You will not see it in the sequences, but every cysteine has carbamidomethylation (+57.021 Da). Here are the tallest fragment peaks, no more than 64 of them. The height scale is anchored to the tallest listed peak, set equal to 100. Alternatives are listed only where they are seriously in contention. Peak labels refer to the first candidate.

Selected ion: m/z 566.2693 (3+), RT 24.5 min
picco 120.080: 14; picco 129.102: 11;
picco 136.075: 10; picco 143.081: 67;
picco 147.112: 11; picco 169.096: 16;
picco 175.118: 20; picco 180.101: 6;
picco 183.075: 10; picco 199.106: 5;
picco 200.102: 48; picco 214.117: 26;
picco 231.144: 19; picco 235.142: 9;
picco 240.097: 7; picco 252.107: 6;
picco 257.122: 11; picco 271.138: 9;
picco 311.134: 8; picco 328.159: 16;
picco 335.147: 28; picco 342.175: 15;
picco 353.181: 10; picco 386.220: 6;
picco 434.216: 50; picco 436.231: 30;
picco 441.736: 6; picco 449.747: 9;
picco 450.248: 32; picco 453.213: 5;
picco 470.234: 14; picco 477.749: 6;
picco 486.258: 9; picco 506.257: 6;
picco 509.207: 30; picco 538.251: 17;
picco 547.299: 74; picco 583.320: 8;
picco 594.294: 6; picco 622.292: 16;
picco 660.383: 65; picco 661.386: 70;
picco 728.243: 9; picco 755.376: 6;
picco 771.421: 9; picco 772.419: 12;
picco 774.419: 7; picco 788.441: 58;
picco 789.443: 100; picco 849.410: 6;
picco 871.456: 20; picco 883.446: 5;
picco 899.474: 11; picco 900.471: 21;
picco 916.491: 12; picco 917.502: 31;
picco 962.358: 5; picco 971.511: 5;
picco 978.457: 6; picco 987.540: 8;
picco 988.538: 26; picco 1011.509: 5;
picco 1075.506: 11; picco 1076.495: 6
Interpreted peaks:
m/z 129.10: y1-H2O
m/z 147.11: y1
m/z 252.11: b2
m/z 506.26: y9-CH4SO++
m/z 509.21: b5
m/z 538.25: y9++
m/z 594.29: a6
m/z 622.29: b6
m/z 849.41: y7
m/z 978.46: y8
m/z 1011.51: y9-CH4SO
m/z 1075.51: y9
Ranked matches:
#1 HNADAIPEDNM[Oxidation]NVLK (90%)
PTMs: oxidation on M11
Molecular formula: C70H113N21O26S
Theoretical neutral mass: 1695.7886 Da
Error: -1.5 ppm
Explained intensity: 11%
Bonds covered: 6 of 14
Protein: SKR-14 (skr-14, Q8WSZ7)
Protein's organism: Caenorhabditis elegans
Observed mass: 1695.786 Da

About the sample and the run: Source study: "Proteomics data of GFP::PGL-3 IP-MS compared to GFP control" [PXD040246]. organism=Caenorhabditis elegans. Sample conditions: material: embryos; treatment: heat stress (26 °C); extract: GFP-Trap immunoprecipitation. Enzyme used for proteolysis: trypsin. Peptides were fragmented with HCD and the spectra were recorded on Orbitrap Exploris 480.